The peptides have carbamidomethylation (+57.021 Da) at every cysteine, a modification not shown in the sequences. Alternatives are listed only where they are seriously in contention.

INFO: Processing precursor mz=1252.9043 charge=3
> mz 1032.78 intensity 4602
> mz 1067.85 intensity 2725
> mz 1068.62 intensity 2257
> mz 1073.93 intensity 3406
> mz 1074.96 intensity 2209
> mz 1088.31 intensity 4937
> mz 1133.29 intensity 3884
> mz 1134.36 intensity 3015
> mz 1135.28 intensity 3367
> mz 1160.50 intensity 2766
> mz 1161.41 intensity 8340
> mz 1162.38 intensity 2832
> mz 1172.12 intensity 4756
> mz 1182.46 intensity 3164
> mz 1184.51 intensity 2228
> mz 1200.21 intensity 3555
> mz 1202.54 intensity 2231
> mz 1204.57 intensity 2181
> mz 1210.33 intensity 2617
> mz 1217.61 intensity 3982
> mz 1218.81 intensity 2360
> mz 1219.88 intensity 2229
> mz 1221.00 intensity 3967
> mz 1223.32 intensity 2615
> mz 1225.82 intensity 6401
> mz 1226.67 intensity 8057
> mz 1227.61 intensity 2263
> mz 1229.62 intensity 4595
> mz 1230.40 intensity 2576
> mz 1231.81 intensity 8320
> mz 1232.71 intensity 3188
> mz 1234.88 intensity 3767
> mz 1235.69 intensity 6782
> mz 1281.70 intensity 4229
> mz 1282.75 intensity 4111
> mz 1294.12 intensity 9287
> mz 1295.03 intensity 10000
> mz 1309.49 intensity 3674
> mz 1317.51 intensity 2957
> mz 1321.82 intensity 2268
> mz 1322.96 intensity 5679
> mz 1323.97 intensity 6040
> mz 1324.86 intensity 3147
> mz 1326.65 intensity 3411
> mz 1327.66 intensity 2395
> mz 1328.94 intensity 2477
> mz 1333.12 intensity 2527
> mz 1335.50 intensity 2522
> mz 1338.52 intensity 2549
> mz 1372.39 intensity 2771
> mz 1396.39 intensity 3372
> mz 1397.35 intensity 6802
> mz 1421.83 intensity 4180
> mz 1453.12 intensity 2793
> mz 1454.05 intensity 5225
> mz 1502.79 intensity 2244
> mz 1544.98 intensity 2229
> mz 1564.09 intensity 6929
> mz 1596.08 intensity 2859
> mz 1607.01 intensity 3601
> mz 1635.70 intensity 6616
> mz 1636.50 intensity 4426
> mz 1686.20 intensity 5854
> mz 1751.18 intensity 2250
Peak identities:
mz,ion
1032.78,y18^2+
1161.41,y20^2+
1217.61,y21^2+
1226.67,b12
1227.61,b12 13C
1295.03,y23^2+
1453.12,y26^2+
1544.98,y13
1607.01,y29^2+
1635.70,y30^2+
1686.20,y31^2+
What it could be: {"CPETGSGYIM[Oxidation]GGPIWAGPIHDFDFAGELLAEFER[Deamidated]": "speculative, 35%", "none of these": "fair, 65%"}

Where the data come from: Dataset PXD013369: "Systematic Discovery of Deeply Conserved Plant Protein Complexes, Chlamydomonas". Sample: Chlamydomonas reinhardtii. The sample: run type: fraction series; strain: UTEX 2337 (cell wall-less); material: whole cells; extract: nuclear extract (CelLytic PN kit); method: size exclusion fractionation (BioSep-SEC-s4000), Orbitrap Fusion; fraction: 27. The digest was prepared with trypsin. MS2 resolution: low (0.5 m/z tolerance).